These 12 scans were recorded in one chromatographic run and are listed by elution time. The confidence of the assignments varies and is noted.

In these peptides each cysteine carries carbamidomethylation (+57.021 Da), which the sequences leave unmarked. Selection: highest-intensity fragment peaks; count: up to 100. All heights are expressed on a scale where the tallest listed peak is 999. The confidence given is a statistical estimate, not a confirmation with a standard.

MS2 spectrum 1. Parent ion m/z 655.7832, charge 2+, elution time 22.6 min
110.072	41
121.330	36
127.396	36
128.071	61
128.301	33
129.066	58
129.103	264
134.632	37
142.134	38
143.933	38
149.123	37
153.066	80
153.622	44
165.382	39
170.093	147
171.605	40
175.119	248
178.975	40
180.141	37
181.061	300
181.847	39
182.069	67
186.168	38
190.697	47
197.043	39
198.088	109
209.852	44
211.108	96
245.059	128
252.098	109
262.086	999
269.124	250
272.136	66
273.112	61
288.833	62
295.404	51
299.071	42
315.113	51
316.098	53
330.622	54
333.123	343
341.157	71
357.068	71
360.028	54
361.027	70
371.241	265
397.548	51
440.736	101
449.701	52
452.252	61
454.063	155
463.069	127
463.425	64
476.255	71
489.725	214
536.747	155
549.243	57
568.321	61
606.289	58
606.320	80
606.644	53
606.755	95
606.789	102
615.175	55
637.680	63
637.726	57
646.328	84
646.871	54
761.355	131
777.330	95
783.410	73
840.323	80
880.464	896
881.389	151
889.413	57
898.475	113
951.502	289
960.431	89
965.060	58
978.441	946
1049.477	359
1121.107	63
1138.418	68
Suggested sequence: NM(ox)APSQQS(ph)PVR (confidence 0.99)
Annotated peaks: 175.12 (y1) | 371.24 (y3) | 881.39 (y7) | 978.44 (y8) | 489.73 (y8(2+)) | 1049.48 (y9) | 262.09 (b2) | 333.12 (b3) | 568.32 (y5-H3PO4) | 777.33 (y6-NH3) | 783.41 (y7-H3PO4) | 880.46 (y8-H3PO4) | 960.43 (y8-H2O) | 440.74 (y8-H3PO4(2+)) | 951.50 (y9-H3PO4) | 476.26 (y9-H3PO4(2+)) | 198.09 (b2-CH4SO) | 245.06 (b2-NH3) | 269.12 (b3-CH4SO) | 315.11 (b3-H2O) | 316.10 (b3-NH3) | 606.79 (precursor-H3PO4(2+))

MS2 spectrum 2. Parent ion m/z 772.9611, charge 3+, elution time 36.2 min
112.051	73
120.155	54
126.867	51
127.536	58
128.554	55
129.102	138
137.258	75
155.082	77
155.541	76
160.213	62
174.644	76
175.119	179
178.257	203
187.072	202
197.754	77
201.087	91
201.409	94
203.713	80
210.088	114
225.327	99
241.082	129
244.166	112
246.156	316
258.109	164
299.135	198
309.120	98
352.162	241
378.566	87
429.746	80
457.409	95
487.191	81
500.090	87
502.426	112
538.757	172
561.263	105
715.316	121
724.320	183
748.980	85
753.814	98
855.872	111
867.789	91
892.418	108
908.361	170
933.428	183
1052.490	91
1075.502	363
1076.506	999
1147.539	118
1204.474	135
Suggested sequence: GEAEQS(ph)EEEGEEEDKAEDAR (confidence 0.90)
Annotated peaks: 175.12 (y1) | 246.16 (y2) | 561.26 (y5) | 933.43 (y8) | 753.81 (y13(2+)) | 187.07 (b2) | 258.11 (b3)

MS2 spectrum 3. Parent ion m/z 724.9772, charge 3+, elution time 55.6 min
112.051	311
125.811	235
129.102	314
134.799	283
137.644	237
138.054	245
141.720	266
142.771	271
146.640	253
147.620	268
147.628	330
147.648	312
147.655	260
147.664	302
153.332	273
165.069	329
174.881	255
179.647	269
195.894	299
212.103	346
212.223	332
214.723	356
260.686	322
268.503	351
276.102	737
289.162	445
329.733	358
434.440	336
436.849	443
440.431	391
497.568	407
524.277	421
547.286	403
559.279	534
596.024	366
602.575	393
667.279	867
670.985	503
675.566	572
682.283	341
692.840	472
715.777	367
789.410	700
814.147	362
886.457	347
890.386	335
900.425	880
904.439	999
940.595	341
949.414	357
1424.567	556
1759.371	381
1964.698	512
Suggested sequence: M(ox)QAESQS(ph)PTNVDLEDKER (confidence 0.85)
Annotated peaks: 547.29 (y4) | 789.41 (y6) | 904.44 (y7) | 559.28 (y9(2+)) | 949.41 (y16(2+)) | 276.10 (b2) | 692.84 (y12-H3PO4(2+)) | 900.43 (y16-H3PO4(2+)) | 212.10 (b2-CH4SO)

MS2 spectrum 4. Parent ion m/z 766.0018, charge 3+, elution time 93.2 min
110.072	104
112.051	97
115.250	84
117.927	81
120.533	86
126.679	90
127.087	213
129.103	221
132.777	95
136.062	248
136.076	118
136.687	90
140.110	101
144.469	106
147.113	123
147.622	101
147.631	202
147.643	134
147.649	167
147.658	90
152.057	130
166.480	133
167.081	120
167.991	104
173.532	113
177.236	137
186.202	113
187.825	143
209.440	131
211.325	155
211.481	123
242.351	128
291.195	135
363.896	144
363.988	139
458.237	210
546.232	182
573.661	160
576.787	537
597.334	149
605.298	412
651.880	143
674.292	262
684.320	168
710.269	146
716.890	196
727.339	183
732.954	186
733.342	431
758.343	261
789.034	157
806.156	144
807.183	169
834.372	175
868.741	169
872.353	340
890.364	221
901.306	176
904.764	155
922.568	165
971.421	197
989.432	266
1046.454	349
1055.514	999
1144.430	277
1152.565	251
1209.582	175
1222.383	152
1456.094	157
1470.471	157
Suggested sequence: (pyro)-QLS(ph)HDQESVGPPSLDGQHSSK (confidence 0.98)
Annotated peaks: 147.11 (y1) | 458.24 (y4) | 758.34 (y7) | 1055.51 (y10) | 1152.57 (y11) | 576.79 (y11(2+)) | 1209.58 (y12) | 605.30 (y12(2+)) | 901.31 (b7) | 1144.43 (b10) | 129.10 (y1-H2O) | 546.23 (b5-H3PO4) | 674.29 (b6-H3PO4) | 890.36 (b8-H3PO4) | 989.43 (b9-H3PO4) | 1046.45 (b10-H3PO4) | 733.34 (precursor-H3PO4(3+)) | 110.07 (imm H)

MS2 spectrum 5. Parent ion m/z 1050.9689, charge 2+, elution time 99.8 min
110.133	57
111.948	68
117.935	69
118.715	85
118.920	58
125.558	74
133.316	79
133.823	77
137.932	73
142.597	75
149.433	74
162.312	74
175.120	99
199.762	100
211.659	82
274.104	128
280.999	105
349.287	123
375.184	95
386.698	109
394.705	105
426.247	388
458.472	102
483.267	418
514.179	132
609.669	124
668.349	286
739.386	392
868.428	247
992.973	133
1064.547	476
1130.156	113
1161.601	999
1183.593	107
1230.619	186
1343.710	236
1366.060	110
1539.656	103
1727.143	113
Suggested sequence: EESGEQLS(ph)PPVEAGQGPPGR (confidence 0.99)
Annotated peaks: 175.12 (y1) | 426.25 (y4) | 483.27 (y5) | 668.35 (y7) | 739.39 (y8) | 868.43 (y9) | 1064.55 (y11) | 1161.60 (y12) | 1230.62 (y13-H3PO4) | 1343.71 (y14-H3PO4) | 514.18 (b5-H2O) | 274.10 (int. ESG)

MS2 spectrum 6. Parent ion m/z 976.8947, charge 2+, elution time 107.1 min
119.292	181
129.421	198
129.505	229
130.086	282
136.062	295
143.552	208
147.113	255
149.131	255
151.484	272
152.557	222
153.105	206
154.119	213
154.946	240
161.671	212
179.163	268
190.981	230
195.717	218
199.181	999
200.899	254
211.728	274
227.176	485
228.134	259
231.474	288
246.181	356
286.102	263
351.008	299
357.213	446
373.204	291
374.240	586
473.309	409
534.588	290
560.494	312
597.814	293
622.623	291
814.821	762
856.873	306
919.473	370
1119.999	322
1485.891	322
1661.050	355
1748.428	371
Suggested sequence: IINDS(ph)DS(ph)ESEETVQVK (confidence 0.85)
Annotated peaks: 147.11 (y1) | 246.18 (y2) | 374.24 (y3) | 473.31 (y4) | 919.47 (y8) | 227.18 (b2) | 130.09 (y1-NH3) | 357.21 (y3-NH3) | 814.82 (y14-H3PO4(2+)) | 199.18 (a2)

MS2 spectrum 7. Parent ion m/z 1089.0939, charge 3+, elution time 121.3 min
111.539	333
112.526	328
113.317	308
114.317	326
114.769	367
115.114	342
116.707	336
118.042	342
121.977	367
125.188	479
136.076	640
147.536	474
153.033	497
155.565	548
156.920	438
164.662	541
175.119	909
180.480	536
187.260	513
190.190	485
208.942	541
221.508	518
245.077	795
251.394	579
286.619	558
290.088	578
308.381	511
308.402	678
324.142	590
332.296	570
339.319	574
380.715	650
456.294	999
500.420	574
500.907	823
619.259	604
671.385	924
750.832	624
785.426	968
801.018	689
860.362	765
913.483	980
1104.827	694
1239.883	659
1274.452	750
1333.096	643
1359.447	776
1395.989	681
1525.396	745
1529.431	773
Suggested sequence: APQQY(ph)SEDEDDYEDEDEDVQNTNPAIR (confidence 0.25) / APQQYS(ph)EDEDDYEDEDEDVQNTNPAIR (confidence 0.20) / APQQYSEDEDDY(ph)EDEDEDVQNTNPAIR (confidence 0.15)
Localization is not certain.
Annotated peaks for the leading candidate: 175.12 (y1) | 456.29 (y4) | 671.39 (y6) | 785.43 (y7) | 913.48 (y8) | 136.08 (imm Y)

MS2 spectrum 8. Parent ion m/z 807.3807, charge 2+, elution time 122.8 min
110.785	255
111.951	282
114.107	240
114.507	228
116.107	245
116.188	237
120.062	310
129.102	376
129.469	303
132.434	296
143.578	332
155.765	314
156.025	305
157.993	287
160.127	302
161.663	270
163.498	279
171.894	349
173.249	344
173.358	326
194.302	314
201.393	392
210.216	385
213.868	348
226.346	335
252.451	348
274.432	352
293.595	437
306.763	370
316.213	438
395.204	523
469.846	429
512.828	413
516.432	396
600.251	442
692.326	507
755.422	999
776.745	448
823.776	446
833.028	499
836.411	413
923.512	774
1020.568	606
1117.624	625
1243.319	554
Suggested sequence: NQSS(ph)PPPAPPLCLR (confidence 0.65) / NQS(ph)SPPPAPPLCLR (confidence 0.25)
Localization is not certain.
Annotated peaks for the leading candidate: 755.42 (y6) | 923.51 (y8) | 1020.57 (y9) | 1117.62 (y10)

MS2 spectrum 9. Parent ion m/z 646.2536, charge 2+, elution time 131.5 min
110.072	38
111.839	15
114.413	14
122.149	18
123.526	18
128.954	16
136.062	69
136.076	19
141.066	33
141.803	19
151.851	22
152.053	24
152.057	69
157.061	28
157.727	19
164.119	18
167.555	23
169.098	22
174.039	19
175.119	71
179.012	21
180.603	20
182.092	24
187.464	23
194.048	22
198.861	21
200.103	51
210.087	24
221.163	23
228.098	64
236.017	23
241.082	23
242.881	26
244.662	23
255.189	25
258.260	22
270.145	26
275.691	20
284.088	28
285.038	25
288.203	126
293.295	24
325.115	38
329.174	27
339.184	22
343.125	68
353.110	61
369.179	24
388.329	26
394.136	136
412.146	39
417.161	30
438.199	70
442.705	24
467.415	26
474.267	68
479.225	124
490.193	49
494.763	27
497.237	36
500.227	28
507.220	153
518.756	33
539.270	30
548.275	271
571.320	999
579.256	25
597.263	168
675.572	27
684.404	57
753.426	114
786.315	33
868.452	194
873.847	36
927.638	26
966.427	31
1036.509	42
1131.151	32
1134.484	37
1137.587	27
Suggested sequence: S(ph)SADS(ph)LPGELR (confidence 0.55) / SS(ph)ADS(ph)LPGELR (confidence 0.40)
Localization is not certain.
Annotated peaks for the leading candidate: 175.12 (y1) | 288.20 (y2) | 474.27 (y4) | 571.32 (y5) | 684.40 (y6) | 966.43 (y8) | 753.43 (y7-H3PO4) | 868.45 (y8-H3PO4) | 157.06 (b2-H3PO4) | 228.10 (b3-H3PO4) | 343.13 (b4-H3PO4) | 597.26 (precursor-H3PO4(2+))

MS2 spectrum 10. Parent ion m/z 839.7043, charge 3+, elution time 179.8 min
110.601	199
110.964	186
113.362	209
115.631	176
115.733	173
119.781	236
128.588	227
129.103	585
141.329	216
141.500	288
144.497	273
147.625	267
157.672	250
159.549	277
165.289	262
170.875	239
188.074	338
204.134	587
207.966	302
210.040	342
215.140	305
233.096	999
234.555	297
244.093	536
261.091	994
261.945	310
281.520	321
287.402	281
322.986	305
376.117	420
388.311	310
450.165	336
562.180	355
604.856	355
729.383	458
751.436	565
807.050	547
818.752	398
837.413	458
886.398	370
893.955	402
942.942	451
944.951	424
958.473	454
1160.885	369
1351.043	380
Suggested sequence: MEDQELM(ox)S(ph)PEHTLETVSFLGK (confidence 0.85)
Annotated peaks: 204.13 (y2) | 751.44 (y7) | 729.38 (y13(2+)) | 886.40 (y15(2+)) | 942.94 (y16(2+)) | 261.09 (b2) | 376.12 (b3) | 129.10 (y1-H2O) | 837.41 (y15-H3PO4(2+)) | 893.96 (y16-H3PO4(2+)) | 958.47 (y17-H3PO4(2+)) | 233.10 (a2) | 807.05 (precursor-H3PO4(3+))

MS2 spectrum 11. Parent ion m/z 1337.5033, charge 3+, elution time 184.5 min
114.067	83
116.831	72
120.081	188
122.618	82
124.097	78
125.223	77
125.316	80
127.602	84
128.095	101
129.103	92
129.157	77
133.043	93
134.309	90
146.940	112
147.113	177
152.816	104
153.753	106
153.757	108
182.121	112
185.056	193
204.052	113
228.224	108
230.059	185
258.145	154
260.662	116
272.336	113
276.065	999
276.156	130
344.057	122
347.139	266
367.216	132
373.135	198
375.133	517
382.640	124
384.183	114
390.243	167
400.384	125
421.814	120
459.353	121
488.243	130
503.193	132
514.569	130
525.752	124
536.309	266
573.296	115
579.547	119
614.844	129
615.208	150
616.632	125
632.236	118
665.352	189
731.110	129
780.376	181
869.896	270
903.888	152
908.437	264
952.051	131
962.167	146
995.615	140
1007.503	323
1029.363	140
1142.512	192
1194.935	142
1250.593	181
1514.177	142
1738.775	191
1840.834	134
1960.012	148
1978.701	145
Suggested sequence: CDVQEDS(ph)EGS(ph)ETDDNKDSTPFEDNEVQDEFLEK (confidence 0.25) / CDVQEDSEGS(ph)ET(ph)DDNKDSTPFEDNEVQDEFLEK (confidence 0.10) / CDVQEDS(ph)EGSET(ph)DDNKDSTPFEDNEVQDEFLEK (confidence 0.10) / CDVQEDSEGS(ph)ETDDNKDST(ph)PFEDNEVQDEFLEK (confidence 0.10)
Localization is not certain.
Annotated peaks for the leading candidate: 147.11 (y1) | 276.16 (y2) | 536.31 (y4) | 665.35 (y5) | 780.38 (y6) | 908.44 (y7) | 1007.50 (y8) | 1250.59 (y10) | 1738.78 (y14) | 869.90 (y14(2+)) | 1142.51 (y19(2+)) | 276.07 (b2) | 375.13 (b3) | 503.19 (b4) | 632.24 (b5) | 129.10 (y1-H2O) | 258.15 (y2-H2O) | 615.21 (b5-NH3) | 133.04 (a1) | 347.14 (a3) | 373.14 (int. QED) | 120.08 (imm F)

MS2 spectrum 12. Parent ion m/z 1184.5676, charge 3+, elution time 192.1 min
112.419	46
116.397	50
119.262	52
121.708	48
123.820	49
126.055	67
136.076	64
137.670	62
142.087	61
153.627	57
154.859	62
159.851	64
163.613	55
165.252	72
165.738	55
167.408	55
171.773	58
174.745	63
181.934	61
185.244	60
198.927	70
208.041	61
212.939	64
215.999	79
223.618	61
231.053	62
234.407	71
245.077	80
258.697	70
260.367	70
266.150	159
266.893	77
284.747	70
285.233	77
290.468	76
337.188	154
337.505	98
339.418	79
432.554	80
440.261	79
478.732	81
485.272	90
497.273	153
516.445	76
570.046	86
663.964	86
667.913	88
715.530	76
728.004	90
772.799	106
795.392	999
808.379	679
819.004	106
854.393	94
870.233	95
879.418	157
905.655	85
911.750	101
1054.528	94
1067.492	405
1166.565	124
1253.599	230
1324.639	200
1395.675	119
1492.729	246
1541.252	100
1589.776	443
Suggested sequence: DEVVS(ph)PLPSALQGSSGSLSAPPAASVTSAPSTSSSSR (confidence 0.75) / DEVVSPLPS(ph)ALQGSSGSLSAPPAASVTSAPSTSSSSR (confidence 0.10)
Localization is not certain.
Annotated peaks for the leading candidate: 808.38 (y8) | 879.42 (y9) | 1067.49 (y11) | 1166.57 (y12) | 1253.60 (y13) | 1324.64 (y14) | 1395.68 (y15) | 1492.73 (y16) | 1589.78 (y17) | 795.39 (y17(2+)) | 245.08 (b2) | 266.15 (int. APP) | 337.19 (int. APPA) | 497.27 (int. PSALQ)

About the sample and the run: The material is from Mus musculus. The study asks how loss of the nuclear-envelope phosphatase CTDNEP1 drives MYC-amplified medulloblastoma. Label-free phosphoproteomics compared primary cerebellar neural progenitor cells from Ctdnep1 conditional knockout mice with control mice to find candidate CTDNEP1 substrates. Recorded for this sample: material: cerebellar neural progenitor cells (primary culture); extract: phosphopeptides. The digest was prepared with trypsin. MS/MS acquired on LTQ Orbitrap Elite.